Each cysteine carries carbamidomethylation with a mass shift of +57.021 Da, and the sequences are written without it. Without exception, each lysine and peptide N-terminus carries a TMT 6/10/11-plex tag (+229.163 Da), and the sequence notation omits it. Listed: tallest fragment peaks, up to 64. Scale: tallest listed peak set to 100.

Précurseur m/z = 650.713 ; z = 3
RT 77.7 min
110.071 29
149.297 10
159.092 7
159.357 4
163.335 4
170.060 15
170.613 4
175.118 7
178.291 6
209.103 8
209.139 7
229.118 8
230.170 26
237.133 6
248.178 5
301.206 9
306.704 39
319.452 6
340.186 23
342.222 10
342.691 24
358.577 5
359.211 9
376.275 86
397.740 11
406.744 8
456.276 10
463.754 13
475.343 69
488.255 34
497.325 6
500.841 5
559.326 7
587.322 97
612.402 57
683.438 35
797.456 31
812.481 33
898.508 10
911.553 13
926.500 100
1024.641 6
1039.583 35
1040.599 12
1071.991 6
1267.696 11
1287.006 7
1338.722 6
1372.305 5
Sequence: EEVPLELVEAHVK [secure, 99%]
Modified residues: only the fixed ones
Explained intensity: 84%
Bonds covered: 11 of 12
Precursor neutral mass: 1949.117 Da
Fragment annotation:
110.071 → imm H
209.103 → internal-AH
209.139 → internal-HV-CO
229.118 → internal-EV
230.170 → tag ion
237.133 → internal-HV
306.704 → y3 2+
340.186 → internal-PLE
342.222 → y4 2+
359.211 → b1
376.275 → y1
397.740 → y5-H2O 2+
406.744 → y5 2+
456.276 → y6 2+
475.343 → y2
488.255 → b2
559.326 → a3
587.322 → b3
612.402 → y3
683.438 → y4
797.456 → b5
812.481 → y5
898.508 → a6
911.553 → y6
926.500 → b6
1024.641 → y7
1039.583 → b7
1267.696 → b9
1338.722 → b10

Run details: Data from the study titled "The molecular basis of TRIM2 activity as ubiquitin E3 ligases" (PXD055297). The study covers Homo sapiens and Mus musculus. Recorded for this sample: method: TMT isobaric labelling, high pH reversed-phase fractionation, nanoLC-MS/MS DDA; fraction: fraction 10. Protease: trypsin. Fragmentation technique: HCD.